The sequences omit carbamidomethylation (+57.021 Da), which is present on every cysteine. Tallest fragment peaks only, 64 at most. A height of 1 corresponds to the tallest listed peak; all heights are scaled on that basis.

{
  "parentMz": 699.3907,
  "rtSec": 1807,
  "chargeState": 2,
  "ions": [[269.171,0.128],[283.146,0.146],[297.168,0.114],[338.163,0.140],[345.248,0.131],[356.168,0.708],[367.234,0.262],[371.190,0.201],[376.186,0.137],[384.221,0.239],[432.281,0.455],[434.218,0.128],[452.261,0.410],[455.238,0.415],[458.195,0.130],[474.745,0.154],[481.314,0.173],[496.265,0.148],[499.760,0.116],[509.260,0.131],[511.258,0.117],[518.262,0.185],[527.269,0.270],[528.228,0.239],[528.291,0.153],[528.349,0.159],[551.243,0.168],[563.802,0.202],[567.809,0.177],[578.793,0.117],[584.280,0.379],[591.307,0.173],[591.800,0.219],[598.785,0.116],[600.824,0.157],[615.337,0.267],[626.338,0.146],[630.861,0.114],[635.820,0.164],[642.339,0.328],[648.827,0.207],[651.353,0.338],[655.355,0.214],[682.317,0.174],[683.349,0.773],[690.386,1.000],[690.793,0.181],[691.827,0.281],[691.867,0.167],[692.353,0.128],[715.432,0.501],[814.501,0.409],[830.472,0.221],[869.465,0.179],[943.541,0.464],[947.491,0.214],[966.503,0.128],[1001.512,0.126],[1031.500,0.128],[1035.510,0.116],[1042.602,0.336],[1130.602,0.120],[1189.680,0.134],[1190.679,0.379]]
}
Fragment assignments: y3 at 345.25; y4 at 432.28; y7 at 715.43; y8 at 814.50; y9 at 943.54; y10 at 1042.60; y11 at 1189.68; y12²⁺ at 630.86; b3 at 356.17; b4 at 455.24; b5 at 584.28; b6 at 683.35; b8²⁺ at 434.22; b9 at 966.50; b10²⁺ at 527.27; b12²⁺ at 626.34; b3-H2O at 338.16; b9-H2O²⁺ at 474.75; b10-H2O²⁺ at 518.26; a6 at 655.36; parent-H2O²⁺ at 690.39; PSVS internal at 371.19; FVE internal at 376.19
Possible identities:
1) HAFVEVPSVSVVK, probability 0.99
Modifications: none
Monoisotopic mass: 1396.7715 Da
Error: -3.3 ppm
Share of listed intensity explained: 49%
Bonds covered: 10 of 12
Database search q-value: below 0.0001
Measured neutral mass: 1396.767 Da

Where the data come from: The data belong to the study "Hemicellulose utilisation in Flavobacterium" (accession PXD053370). The material is from Flavobacterium sp. F52. Sample conditions: strain: DSM2064 (UW101); material: whole cells; medium: minimal A medium with glucose. Proteolytic enzyme: trypsin. Acquisition instrument: Orbitrap Fusion.